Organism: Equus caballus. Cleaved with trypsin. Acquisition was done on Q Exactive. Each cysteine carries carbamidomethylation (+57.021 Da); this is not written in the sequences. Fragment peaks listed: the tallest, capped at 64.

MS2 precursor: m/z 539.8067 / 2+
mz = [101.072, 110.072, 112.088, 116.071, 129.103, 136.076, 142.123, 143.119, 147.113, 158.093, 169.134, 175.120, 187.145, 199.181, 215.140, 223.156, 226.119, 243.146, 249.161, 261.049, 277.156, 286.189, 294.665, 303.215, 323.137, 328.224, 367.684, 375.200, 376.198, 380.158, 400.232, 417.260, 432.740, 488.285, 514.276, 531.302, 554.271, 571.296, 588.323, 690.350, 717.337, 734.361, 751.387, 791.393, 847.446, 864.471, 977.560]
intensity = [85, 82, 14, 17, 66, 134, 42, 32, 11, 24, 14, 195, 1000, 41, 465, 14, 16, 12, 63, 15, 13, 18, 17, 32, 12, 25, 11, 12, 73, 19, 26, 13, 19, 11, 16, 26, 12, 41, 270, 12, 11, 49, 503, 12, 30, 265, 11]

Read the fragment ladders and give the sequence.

Precursor at m/z 539.8067 and 2+, hence neutral mass 1077.599 Da.

The y series is read from the C-terminus and starts from water plus a proton (19.018):
y1 175.120: +156.102 = R
y2 303.215: +128.095 = K
y3 417.260: +114.045 = N
y4 531.302: +114.042 = N
y5 588.323: +57.021 = G
y6 751.387: +163.064 = Y
y7 864.471: +113.084 = L/I
y8 977.560: +113.089 = L/I
Last y ion to whole peptide (MH+): 101.05 = T

b series read N-terminus first; origin at a proton (1.007):
b2 215.140: +214.133 = possibly L/I + T
b3 328.224: +113.084 = L/I

The spectrum matches TLIYGNNKR, whose calculated mass is 1077.593 Da. Caveat: nothing in these steps tells L from I.

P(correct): 0.99
Explained peaks: Imm-R-NH3 at 112.088, Imm-Y at 136.076, y1-NH3 at 158.093, y1 at 175.120, a2 at 187.145, b2 at 215.140, NK internal at 243.146, IY-CO internal at 249.161, IY internal at 277.156, y2-NH3 at 286.189, y5++ at 294.665, y2 at 303.215, b3 at 328.224, y6-NH3++ at 367.684, y6++ at 376.198, y3-NH3 at 400.232, y3 at 417.260, y7++ at 432.740, y4-NH3 at 514.276, y4 at 531.302, y5-NH3 at 571.296, y5 at 588.323, y6-NH3 at 734.361, y6 at 751.387, y7-NH3 at 847.446, y7 at 864.471, y8 at 977.560